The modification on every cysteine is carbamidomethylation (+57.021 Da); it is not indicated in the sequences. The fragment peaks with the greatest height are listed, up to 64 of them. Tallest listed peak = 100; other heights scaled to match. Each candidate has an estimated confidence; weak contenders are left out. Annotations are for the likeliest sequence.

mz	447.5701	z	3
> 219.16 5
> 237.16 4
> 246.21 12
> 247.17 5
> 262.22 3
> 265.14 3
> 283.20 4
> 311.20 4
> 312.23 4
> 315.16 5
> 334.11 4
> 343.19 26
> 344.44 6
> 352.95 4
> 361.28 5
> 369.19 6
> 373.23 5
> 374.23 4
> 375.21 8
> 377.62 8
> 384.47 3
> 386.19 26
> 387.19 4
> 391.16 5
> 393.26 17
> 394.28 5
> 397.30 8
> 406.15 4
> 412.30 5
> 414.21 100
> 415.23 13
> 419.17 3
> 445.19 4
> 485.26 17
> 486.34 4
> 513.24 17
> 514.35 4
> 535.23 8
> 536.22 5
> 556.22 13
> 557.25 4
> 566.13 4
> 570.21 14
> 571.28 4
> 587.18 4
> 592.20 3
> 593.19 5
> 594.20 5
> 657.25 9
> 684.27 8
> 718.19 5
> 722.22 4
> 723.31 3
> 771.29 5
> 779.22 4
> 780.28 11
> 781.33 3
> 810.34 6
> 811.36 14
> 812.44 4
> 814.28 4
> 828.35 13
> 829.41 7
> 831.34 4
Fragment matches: y_2 at 246.21, y_4 at 556.22, y_5 at 657.25, y_6 at 771.29, y_7 at 828.35, b_3 at 343.19, b_4 at 414.21, b_5 at 513.24, b_6 at 570.21, b_7 at 684.27, y_3-H2O at 375.21, y_7-NH3 at 811.36, a_3 at 315.16, a_5 at 485.26, y_6-NH3^2 or y_6-H2O^2 at 377.62, y_6^2 or a_4 at 386.19, y_3 or b_8^2 at 393.26, b_4+i at 415.23, b_5+i at 514.35, y_4+i at 557.25, b_6+i at 571.28, y_7-NH3+i at 812.44, y_7+i at 829.41
Sequence: RGEAVGNTYFVK, probability 0.99
Modifications: none
Formula: C60H93N17O18
Calculated mass: 1339.6884 Da
Bonds covered: 7 of 11
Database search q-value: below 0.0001
From protein: Alkanesulfonate monooxygenase (ssuD, P40402)
Position in protein: 361-372
Residues the ladder does not order: R1-E3, Y9-F10, V11-K12

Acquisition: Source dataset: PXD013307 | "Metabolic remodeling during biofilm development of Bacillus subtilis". This one is from Bacillus subtilis subsp. subtilis NCIB 3610 = ATCC 6051 = DSM 10. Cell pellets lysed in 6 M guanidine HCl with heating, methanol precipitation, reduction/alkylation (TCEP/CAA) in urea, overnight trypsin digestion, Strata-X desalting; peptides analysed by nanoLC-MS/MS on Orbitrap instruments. Conditions of this sample: strain: NCIB 3610; material: pellicle biofilm cells; time: 32 h. Digestion was done with trypsin. The data were collected using HCD fragmentation. Fragments were measured at unit resolution, so match them within 0.5 m/z.